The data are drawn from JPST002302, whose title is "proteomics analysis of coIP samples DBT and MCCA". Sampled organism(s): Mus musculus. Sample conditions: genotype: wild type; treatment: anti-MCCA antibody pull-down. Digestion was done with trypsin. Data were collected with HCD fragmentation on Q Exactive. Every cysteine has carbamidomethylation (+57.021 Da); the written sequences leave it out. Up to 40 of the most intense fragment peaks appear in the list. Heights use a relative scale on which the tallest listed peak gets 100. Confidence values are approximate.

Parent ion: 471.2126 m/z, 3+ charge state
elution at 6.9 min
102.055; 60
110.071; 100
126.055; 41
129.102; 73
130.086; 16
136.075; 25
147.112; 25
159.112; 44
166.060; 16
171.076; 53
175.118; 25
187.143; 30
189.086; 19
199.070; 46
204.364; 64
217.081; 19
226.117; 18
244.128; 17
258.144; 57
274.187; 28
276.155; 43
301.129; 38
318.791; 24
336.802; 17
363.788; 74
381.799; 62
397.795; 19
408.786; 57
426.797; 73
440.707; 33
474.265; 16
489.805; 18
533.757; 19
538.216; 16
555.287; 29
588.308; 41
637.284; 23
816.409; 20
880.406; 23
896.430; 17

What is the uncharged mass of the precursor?
1410.616 Da, the result of (m/z minus 1.00728) times 3.

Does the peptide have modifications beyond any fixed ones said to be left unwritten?
Yes, report oxidation on M9 and deamidation on Q11.

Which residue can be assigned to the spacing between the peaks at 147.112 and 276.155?
Delta = 129.043; match: glutamine (Q) with deamidation (residue mass 129.043).

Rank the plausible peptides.
- ESESVDKVM[+15.9949]DQ[+0.9840]K, 0.99

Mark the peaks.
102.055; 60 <a1>
110.071; 100 <?>
126.055; 41 <?>
129.102; 73 <y1-H2O>
130.086; 16 <y1-NH3>
136.075; 25 <?>
147.112; 25 <y1>
159.112; 44 <?>
166.060; 16 <?>
171.076; 53 <?>
175.118; 25 <?>
187.143; 30 <?>
189.086; 19 <a2>
199.070; 46 <b2-H2O>
204.364; 64 <?>
217.081; 19 <b2>
226.117; 18 <?>
244.128; 17 <?>
258.144; 57 <y2-H2O>
274.187; 28 <?>
276.155; 43 <y2>
301.129; 38 <?>
318.791; 24 <?>
336.802; 17 <?>
363.788; 74 <?>
381.799; 62 <?>
397.795; 19 <?>
408.786; 57 <?>
426.797; 73 <?>
440.707; 33 <y7(2+)>
474.265; 16 <?>
489.805; 18 <?>
533.757; 19 <y9(2+)>
538.216; 16 <y4>
555.287; 29 <?>
588.308; 41 <?>
637.284; 23 <y5>
816.409; 20 <y7-CH4SO>
880.406; 23 <y7>
896.430; 17 <?>

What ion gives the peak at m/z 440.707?
The peak at m/z 440.707 is assigned to y7(2+), which represents the last 7 residues (DKVMDQK), charge 2+.

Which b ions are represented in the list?
b2.

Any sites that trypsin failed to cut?
1: after K7.